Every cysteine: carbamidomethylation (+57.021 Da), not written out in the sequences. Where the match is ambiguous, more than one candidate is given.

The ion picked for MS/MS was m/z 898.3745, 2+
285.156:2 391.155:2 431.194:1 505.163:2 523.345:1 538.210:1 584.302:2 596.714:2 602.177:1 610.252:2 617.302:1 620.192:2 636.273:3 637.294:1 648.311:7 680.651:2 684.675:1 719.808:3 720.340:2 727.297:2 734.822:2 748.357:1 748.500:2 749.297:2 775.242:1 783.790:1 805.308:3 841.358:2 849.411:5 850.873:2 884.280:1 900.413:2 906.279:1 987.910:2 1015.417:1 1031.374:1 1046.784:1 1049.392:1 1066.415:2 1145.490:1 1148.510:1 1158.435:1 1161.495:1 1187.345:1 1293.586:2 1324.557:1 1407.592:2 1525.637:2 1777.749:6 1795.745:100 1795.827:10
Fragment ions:
505.163 y(3)
620.192 y(4)
805.308 y(6)
1161.495 y(9)
1324.557 y(10)
719.808 y(11)++
748.357 b(6)
602.177 y(4)-H2O
1031.374 y(8)-NH3
637.294 b(11)-H2O++
1795.745 parent
Hits: {"DIENYIQDGKDDY(ph)K": "strong, 90%"}
Modified residues: phosphorylation on Y13 | Molecular formula: C74H111N18O32P | Mass error: -0.3 ppm | Matched intensity: 58% | Protein's organism: Homo sapiens | Neutral mass: 1794.734 Da | Stretches of unproven order: D1-E3, Q7-D8, G9-K10, D12-K14

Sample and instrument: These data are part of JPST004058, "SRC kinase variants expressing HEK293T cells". The analysed material came from Homo sapiens. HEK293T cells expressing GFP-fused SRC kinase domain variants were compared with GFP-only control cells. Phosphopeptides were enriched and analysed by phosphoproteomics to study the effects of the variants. The sample: strain: HEK293T; material: cell lysate; extract: TiO2 phosphopeptide enrichment. The protease here was trypsin.